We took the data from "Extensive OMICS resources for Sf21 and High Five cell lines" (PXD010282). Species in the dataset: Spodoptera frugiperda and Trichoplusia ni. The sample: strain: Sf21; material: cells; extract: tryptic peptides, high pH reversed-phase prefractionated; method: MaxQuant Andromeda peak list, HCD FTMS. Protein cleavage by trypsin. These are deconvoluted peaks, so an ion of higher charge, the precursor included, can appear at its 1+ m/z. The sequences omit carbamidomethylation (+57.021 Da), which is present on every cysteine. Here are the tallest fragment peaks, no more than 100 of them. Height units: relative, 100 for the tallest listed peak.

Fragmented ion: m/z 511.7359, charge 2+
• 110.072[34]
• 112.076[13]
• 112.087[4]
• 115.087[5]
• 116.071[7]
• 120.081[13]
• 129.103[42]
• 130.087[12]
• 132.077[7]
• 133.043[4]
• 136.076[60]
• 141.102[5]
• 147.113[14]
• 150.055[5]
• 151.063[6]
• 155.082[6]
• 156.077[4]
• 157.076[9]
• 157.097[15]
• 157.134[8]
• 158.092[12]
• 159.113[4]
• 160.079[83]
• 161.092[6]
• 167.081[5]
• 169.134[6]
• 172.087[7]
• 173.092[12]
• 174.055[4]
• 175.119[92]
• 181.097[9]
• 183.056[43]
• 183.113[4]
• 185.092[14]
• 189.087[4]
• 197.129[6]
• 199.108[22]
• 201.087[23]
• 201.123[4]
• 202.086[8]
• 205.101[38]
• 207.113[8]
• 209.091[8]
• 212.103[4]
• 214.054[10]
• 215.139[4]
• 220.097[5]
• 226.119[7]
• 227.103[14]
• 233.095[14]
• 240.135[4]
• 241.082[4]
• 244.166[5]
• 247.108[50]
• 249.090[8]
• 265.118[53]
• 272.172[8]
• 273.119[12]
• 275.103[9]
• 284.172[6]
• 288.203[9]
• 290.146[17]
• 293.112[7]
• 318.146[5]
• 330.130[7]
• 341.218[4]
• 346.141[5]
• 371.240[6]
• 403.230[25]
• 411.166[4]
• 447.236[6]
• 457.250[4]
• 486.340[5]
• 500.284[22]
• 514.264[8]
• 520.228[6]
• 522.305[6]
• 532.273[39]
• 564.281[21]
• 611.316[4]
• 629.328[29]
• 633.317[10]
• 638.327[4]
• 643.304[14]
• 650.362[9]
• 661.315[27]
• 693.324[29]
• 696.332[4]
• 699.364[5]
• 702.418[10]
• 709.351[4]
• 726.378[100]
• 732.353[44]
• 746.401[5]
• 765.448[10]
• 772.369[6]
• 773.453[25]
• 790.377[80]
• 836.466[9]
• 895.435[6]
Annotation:
ion	m/z
y1	175.119
y2	288.203
y4	564.281
y5	693.324
y6	790.377
b2	233.095
y1-NH3	158.092
y3-CH4SO	371.240
y4-CH4SO	500.284
y5-CH4SO	629.328
y6-CH4SO	726.378
y6-H2O	772.369
a2	205.101
immonium R-NH3	112.087
Peptide call: MTPEEM[Oxidation]LR - 99%
PTMs: oxidation on M6 | Formula: C41H71N11O15S2 | Monoisotopic mass: 1021.4573 Da | Error: -0.0 ppm | Share of listed intensity explained: 30% | Cleavages seen: 5 of 7 | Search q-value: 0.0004 | Neutral mass: 1021.457 Da | Residues whose order the peaks leave open: M1-T2, E5-M6